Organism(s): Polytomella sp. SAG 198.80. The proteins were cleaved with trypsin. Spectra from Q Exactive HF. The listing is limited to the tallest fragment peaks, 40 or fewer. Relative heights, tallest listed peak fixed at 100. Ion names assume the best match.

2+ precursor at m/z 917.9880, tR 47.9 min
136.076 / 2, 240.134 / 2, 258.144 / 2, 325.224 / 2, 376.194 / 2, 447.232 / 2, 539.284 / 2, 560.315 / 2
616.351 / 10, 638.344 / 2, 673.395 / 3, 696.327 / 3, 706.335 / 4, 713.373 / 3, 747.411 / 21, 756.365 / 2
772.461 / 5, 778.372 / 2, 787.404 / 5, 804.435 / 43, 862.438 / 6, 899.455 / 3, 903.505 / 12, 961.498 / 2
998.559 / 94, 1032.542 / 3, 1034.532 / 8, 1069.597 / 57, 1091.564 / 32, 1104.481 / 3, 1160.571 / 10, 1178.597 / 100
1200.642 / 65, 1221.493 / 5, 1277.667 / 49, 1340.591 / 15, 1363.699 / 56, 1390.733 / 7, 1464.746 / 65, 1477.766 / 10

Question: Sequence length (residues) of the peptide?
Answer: Residue count: 18.

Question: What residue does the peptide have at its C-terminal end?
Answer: Arginine (R).

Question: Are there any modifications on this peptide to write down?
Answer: No, none.

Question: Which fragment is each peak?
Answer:
376.194 → y4
447.232 → y5 +A
560.315 → y6 +L
673.395 → y7 +L
772.461 → y8 +V
998.559 → y10 +PE
1069.597 → y11 +A
1200.642 → y12 +M
1363.699 → y13 +Y
1464.746 → y14 +T
258.144 → b3 +VGT
240.134 → b3-18
136.076 → Y immonium

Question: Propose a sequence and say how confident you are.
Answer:
* VGTITYMAPEVLLAGSGR (0.99)